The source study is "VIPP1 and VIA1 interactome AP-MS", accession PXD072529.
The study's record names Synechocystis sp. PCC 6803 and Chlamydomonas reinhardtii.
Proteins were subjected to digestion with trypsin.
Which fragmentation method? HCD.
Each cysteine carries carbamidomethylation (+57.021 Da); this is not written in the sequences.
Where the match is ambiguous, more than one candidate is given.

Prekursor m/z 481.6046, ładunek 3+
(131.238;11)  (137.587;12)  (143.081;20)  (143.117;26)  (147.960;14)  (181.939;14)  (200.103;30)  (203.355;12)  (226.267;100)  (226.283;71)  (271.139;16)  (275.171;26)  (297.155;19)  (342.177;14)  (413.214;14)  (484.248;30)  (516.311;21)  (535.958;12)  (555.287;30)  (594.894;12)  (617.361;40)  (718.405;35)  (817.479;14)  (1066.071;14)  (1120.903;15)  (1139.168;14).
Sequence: AAGAAAAAAVTTAAVAGK
Estimated confidence: 99%
Modified residues: none; Monoisotopic mass: 1441.7889 Da; Intensity explained: 45%; Cleavages seen: 12 of 17; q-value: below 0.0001; Order not fixed by the main ion series: A13-V15, A16-K18
Ions assigned:
275.171,y3+
516.311,y6+
617.361,y7+
718.405,y8+
817.479,y9+
143.081,b2+
200.103,b3+
271.139,b4+
342.177,b5+
413.214,b6+
484.248,b7+
555.287,b8+